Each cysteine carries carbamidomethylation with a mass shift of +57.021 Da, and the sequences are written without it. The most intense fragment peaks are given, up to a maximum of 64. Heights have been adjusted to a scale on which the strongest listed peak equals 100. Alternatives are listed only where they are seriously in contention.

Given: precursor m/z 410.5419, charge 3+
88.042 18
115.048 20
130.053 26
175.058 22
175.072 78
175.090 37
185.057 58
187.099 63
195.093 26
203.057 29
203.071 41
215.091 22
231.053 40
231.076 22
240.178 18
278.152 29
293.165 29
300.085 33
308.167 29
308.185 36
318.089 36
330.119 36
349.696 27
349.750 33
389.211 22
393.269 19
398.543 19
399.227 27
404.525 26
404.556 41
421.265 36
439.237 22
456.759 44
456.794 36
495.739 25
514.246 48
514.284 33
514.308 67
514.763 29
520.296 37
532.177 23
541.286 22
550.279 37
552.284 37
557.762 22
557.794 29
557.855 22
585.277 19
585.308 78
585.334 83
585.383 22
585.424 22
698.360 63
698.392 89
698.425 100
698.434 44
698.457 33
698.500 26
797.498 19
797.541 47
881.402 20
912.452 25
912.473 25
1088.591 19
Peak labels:
278.152	y2
585.308	y5
293.165	y5 2+
698.392	y6
349.696	y6 2+
797.498	y7
399.227	y7 2+
912.473	y8
456.759	y8 2+
514.284	y9 2+
557.794	y10 2+
203.071	b2
318.089	b3
532.177	b5
185.057	b2-H2O
300.085	b3-H2O
88.042	a1
175.072	a2
404.525	precursor-H2O 3+
308.167	internal-LGH
What it could be:
1. DSDDVLGHIMK (99%)
Chemical formula: C51H84N14O19S | Monoisotopic mass: 1228.5758 Da | Cleavages seen: 7 of 10 | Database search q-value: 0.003 | Measured neutral mass: 1228.604 Da

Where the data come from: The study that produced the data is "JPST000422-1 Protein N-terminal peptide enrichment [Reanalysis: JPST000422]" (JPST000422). The digest was prepared with trypsin. The mass spectrometer used for acquisition was Orbitrap Fusion Lumos.